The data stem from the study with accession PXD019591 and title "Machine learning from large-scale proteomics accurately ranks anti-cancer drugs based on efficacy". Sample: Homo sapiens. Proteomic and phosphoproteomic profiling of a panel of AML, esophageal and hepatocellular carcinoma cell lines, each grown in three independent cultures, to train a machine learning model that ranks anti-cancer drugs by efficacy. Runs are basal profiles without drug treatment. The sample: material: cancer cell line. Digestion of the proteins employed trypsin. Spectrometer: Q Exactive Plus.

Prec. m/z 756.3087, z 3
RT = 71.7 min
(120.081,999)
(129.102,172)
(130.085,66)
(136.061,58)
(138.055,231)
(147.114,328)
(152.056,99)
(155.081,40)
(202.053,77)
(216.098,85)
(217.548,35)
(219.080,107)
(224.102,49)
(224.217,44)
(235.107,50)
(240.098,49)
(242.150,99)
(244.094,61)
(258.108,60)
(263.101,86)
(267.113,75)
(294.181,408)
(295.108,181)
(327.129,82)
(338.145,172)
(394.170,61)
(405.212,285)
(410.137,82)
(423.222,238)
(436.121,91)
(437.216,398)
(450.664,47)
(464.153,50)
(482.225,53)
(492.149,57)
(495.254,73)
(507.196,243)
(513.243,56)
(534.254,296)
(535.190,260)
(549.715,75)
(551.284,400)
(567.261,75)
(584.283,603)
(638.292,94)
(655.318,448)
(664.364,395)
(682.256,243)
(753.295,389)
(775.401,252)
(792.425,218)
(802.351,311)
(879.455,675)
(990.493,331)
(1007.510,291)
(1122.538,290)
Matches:
1. AT(ph)S(ph)NVFAM(ox)FDQSQIQEFK, confident
Chemical formula: C93H141N23O37P2S; Share of listed intensity explained: 69%; Bonds covered: 9 of 17; Observed mass: 2265.904 Da
Peak annotations:
(120.081,999) <imm(F)>
(129.102,172) <y1-H2O>
(130.085,66) <y1-NH3>
(136.061,58) <?>
(138.055,231) <?>
(147.114,328) <y1>
(152.056,99) <?>
(155.081,40) <b2-H3PO4>
(202.053,77) <?>
(216.098,85) <int. QS>
(217.548,35) <?>
(219.080,107) <int. AM(ox)>
(224.102,49) <?>
(224.217,44) <?>
(235.107,50) <int. FD-CO>
(240.098,49) <int. QE-H2O>
(242.150,99) <int. QI>
(244.094,61) <int. DQ>
(258.108,60) <int. QE>
(263.101,86) <int. FD>
(267.113,75) <int. M(ox)F-CO>
(294.181,408) <y2>
(295.108,181) <int. M(ox)F>
(327.129,82) <?>
(338.145,172) <?>
(394.170,61) <?>
(405.212,285) <y3-H2O>
(410.137,82) <int. M(ox)FD>
(423.222,238) <y3>
(436.121,91) <b4-H3PO4>
(437.216,398) <?>
(450.664,47) <?>
(464.153,50) <?>
(482.225,53) <?>
(492.149,57) <?>
(495.254,73) <y8-H2O^2>
(507.196,243) <?>
(513.243,56) <?>
(534.254,296) <y4-NH3>
(535.190,260) <b5-H3PO4>
(549.715,75) <?>
(551.284,400) <y4>
(567.261,75) <?>
(584.283,603) <?>
(638.292,94) <?>
(655.318,448) <?>
(664.364,395) <y5>
(682.256,243) <b6-H3PO4>
(753.295,389) <b7-H3PO4>
(775.401,252) <y6-NH3>
(792.425,218) <y6>
(802.351,311) <?>
(879.455,675) <y7>
(990.493,331) <y8-NH3>
(1007.510,291) <y8>
(1122.538,290) <y9>